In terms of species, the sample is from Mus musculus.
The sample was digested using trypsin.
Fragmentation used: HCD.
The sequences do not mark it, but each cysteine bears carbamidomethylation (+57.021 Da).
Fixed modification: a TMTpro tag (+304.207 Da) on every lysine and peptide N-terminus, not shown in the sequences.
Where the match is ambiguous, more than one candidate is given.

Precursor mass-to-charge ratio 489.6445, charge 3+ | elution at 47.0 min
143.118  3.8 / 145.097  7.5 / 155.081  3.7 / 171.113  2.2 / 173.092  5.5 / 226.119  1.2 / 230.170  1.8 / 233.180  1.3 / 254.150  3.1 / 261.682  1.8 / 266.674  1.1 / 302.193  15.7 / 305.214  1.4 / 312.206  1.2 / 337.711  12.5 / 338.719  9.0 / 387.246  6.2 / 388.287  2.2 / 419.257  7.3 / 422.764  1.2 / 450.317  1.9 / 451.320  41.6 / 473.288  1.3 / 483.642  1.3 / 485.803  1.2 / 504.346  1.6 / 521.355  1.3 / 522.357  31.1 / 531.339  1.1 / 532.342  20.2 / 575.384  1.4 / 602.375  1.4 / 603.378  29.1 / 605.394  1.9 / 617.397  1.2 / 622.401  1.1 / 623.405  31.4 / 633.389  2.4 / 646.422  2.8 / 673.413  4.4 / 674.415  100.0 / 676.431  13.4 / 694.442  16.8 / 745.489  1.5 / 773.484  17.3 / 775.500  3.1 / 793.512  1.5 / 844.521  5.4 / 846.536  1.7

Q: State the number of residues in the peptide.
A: 9 amino acid residues.

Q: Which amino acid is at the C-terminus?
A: K, lysine.

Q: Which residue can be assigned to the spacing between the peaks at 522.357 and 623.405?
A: Difference 101.048, in line with threonine (T) (residue mass 101.048).

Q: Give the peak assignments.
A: y1 (451.320), y2 (522.357), y2++ (261.682), y3 (623.405), y3++ (312.206), y4 (694.442), y5 (793.512), b1 (419.257), b2 (532.342), b3 (603.378), b4 (674.415), b5 (773.484), b6 (844.521), y3-H2O (605.394), y4-H2O (676.431), y4-H2O++ (338.719), y5-H2O (775.500), y6-H2O (846.536), a2 (504.346), a3 (575.384), a4 (646.422), a5 (745.489), precursor-H2O+++ (483.642), int AV-CO (143.118), int AT-CO (145.097), int AT-H2O (155.081), int AV (171.113), int AT (173.092), tag ion (305.214)

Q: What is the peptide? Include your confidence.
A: NLAAVATAK
Confidence: 99%

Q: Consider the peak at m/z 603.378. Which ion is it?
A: It is b3 at m/z 603.378: the first 3 residues (NLA), charge 1+.

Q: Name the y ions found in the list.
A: y1, y2, y3, y4 and y5.

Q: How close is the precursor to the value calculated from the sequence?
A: The calculated m/z equals 489.6444; accordingly, the error equals +0.2 ppm.

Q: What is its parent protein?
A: Atlastin-1 (Atl1, Q8BH66), residues 356 to 364.